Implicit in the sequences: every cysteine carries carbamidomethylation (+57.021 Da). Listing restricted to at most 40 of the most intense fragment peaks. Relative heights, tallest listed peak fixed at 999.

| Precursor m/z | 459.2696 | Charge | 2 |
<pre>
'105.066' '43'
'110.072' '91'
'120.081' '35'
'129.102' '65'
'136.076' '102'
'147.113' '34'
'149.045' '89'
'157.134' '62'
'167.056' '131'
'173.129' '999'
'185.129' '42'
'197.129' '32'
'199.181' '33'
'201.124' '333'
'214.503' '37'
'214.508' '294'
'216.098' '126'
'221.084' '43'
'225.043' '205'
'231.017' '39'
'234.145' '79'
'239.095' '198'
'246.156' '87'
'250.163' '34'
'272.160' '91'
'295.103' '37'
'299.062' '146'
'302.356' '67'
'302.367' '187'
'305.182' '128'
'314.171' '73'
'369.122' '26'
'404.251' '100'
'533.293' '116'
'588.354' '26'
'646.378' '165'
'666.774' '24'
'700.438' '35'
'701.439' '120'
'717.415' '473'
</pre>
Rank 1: SLALEVASK [0.99]
Modifications: none
Calculated monoisotopic mass: 916.5229 Da
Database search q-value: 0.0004
Neutral mass: 916.525 Da
Explained peaks:
y1	147.113
y2	234.145
y3	305.182
y4	404.251
y5	533.293
y6	646.378
y7	717.415
b2	201.124
b3	272.160
y1-H2O	129.102
a2	173.129
internal LA-CO	157.134
internal LA	185.129
internal ALE	314.171

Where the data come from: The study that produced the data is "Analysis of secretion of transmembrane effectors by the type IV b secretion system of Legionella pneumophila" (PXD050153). Sample organism: Legionella pneumophila. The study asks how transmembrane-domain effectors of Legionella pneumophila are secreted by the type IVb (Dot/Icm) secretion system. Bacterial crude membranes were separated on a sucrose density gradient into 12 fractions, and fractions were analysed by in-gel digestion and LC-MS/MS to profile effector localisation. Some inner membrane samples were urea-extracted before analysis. The digestion used trypsin. Mass spectrometer Q Exactive, fragmentation HCD.